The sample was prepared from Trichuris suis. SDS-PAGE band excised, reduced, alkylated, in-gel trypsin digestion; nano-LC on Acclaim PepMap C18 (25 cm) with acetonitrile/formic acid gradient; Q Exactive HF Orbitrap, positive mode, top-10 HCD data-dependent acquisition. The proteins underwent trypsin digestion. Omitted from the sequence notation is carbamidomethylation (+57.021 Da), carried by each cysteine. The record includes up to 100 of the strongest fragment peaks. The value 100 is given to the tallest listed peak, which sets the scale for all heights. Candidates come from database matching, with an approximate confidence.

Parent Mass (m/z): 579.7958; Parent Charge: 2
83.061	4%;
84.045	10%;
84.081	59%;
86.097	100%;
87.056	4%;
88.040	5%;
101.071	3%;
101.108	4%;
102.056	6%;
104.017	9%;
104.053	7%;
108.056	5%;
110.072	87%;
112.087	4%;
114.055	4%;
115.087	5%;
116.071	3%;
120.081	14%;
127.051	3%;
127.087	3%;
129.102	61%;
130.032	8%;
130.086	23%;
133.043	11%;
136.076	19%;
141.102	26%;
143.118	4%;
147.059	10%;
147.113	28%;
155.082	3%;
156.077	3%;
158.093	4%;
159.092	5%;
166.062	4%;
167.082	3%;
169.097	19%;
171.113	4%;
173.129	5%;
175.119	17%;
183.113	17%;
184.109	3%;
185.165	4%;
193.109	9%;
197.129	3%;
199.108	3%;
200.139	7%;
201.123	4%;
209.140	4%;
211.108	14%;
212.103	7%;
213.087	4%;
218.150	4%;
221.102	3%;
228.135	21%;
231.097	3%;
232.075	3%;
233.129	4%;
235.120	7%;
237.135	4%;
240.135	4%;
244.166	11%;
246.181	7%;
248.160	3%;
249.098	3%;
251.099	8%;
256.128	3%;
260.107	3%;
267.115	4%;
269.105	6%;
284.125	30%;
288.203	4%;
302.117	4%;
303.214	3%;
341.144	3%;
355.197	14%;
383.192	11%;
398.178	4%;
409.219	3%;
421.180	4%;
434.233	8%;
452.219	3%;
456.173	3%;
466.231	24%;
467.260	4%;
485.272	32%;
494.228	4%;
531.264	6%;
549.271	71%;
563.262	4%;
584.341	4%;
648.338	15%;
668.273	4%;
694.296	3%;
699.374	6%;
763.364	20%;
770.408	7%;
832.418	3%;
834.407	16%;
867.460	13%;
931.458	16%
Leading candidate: INPADVPGM(ox)TK
Confidence in the match: 0.99
Alternatives: none found
PTMs: oxidation on M9
Monoisotopic mass: 1157.5751 Da
Mass error: +1.7 ppm
Backbone bonds with an ion: 8 of 10
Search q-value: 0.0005
Source protein: Globin domain-containing protein (M513_08117, A0A085NUZ4)
Protein positions: 42-52
Taxon: Trichuris suis
Precursor neutral mass: 1157.577 Da
Interpreted peaks: 147.113 y1, 248.160 y2, 452.219 y4, 549.271 y5, 648.338 y6, 763.364 y7, 834.407 y8, 931.458 y9, 466.231 y9++, 228.135 b2, 129.102 y1-H2O, 130.086 y1-NH3, 485.272 y5-CH4SO, 531.264 y5-H2O, 584.341 y6-CH4SO, 770.408 y8-CH4SO, 867.460 y9-CH4SO, 434.233 y9-CH4SO++, 211.108 b2-NH3, 494.228 b5-NH3, 200.139 a2, 284.125 internal-PAD, 302.117 internal-PGM(ox), 383.192 internal-PADV, 84.081 immonium K-NH3, 86.097 immonium L/I, 87.056 immonium N, 88.040 immonium D, 101.108 immonium K, 104.053 immonium M